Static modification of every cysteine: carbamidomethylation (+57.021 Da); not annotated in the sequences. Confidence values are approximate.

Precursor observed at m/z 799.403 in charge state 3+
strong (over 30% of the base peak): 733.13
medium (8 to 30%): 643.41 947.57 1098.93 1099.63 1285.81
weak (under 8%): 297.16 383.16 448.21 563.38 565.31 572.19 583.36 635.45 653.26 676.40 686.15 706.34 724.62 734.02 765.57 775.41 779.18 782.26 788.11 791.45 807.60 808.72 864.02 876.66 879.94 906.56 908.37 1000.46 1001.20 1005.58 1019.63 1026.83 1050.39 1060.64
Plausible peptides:
1. SIPVGESIGWEVHPETDQFLR	almost certain
Formula: C108H162N28O34; Monoisotopic mass: 2395.1808 Da; Intensity explained: 54%; Bonds covered: 7 of 20; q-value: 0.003; Measured neutral mass: 2395.187 Da
Annotated peaks: 733.13 y19+++, 1098.93 y19++, 807.60 y13++, 563.38 y4, 1000.46 y17++, 908.37 y7, 565.31 b6-H2O, 1005.58 y8, 583.36 b6

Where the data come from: Origin (species): Cutibacterium granulosum DSM 20700. The protease used was trypsin. How were the spectra acquired? On Orbitrap Fusion Lumos, using CID. Fragment tolerance: 0.5 m/z.